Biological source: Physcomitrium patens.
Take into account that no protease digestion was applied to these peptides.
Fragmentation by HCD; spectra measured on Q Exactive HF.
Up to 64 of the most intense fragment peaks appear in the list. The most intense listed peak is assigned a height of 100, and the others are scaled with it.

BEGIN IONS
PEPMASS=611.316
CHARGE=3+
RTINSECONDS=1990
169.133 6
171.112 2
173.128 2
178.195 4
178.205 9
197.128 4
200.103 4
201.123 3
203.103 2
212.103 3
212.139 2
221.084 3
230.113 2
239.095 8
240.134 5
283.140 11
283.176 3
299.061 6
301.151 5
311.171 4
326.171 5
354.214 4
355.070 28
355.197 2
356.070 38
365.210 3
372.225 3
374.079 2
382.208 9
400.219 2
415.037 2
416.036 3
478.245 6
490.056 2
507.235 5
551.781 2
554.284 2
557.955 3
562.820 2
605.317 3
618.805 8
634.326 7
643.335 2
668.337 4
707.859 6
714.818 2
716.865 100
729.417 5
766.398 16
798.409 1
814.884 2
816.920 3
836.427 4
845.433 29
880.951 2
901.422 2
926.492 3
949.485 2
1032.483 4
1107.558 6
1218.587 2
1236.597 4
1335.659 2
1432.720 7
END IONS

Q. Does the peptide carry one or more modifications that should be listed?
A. No.

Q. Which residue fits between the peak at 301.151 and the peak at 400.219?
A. For a gap of 99.068, the match is valine (V), with residue mass 99.068.

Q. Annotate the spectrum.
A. 507.235 is y4+ | 949.485 is y8+ | 1107.558 is y10+ | 554.284 is y10++ | 1236.597 is y11+ | 618.805 is y11++ | 1335.659 is y12+ | 668.337 is y12++ | 1432.720 is y13+ | 716.865 is y13++ | 766.398 is y14++ | 816.920 is y15++ | 845.433 is y16++ | 880.951 is y17++ | 200.103 is b3+ | 301.151 is b4+ | 400.219 is b5+ | 1218.587 is y11-H2O+ | 707.859 is y13-H2O++ | 836.427 is y16-H2O++ | 283.140 is b4-H2O+ | 382.208 is b5-H2O+ | 372.225 is a5+ | 605.317 is prec-H2O+++ | 169.133 is int VP-CO | 173.128 is int TV-CO | 197.128 is int VP | 201.123 is int TV | 212.103 is int AGT-H2O | 230.113 is int AGT | 326.171 is int PVE | 355.197 is int GTVP

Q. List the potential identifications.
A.
#1 AAGTVPVEGTGEKKHGFF: 0.99